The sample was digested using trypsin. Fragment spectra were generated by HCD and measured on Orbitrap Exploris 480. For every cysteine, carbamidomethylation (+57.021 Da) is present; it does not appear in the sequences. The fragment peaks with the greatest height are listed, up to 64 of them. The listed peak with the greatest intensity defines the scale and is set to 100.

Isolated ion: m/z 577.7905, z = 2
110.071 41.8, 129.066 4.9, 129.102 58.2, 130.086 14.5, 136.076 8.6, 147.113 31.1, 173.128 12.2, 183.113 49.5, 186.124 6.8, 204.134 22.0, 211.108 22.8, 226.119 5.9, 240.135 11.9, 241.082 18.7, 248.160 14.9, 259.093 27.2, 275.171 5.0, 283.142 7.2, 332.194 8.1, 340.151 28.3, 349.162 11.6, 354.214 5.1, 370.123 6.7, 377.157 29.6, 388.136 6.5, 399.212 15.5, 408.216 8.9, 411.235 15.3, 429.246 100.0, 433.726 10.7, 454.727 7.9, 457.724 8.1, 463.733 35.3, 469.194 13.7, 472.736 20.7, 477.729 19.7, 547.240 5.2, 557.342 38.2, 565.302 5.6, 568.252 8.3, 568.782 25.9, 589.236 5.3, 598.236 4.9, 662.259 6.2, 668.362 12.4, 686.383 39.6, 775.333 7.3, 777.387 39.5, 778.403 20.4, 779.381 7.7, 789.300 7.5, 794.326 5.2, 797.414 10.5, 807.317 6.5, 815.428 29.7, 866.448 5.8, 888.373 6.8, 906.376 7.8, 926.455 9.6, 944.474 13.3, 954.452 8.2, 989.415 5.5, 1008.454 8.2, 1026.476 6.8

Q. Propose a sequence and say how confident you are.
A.
* [-17.0265]-QVEEEKPGAGK	high

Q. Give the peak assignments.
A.
129.066: int GA
129.102: y1-H2O
130.086: y1-NH3
147.113: y1
183.113: a2
186.124: y2-H2O
204.134: y2
211.108: b2
226.119: int PGA
241.082: int EE-H2O
259.093: int EE
275.171: y3
283.142: int PGAG
332.194: y4
340.151: b3
354.214: int KPGA
370.123: int EEE-H2O
388.136: int EEE
399.212: y8-H2O^2
408.216: y8^2
429.246: y5
463.733: y9-H2O^2
469.194: b4
472.736: y9^2
557.342: y6
568.782: precursor-H2O^2
598.236: b5
686.383: y7
797.414: y8-H2O
815.428: y8
926.455: y9-H2O
944.474: y9
1008.454: b10

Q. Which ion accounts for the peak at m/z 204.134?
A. m/z 204.134 is assigned as y2, that is, the last 2 residues (GK), charge 1+.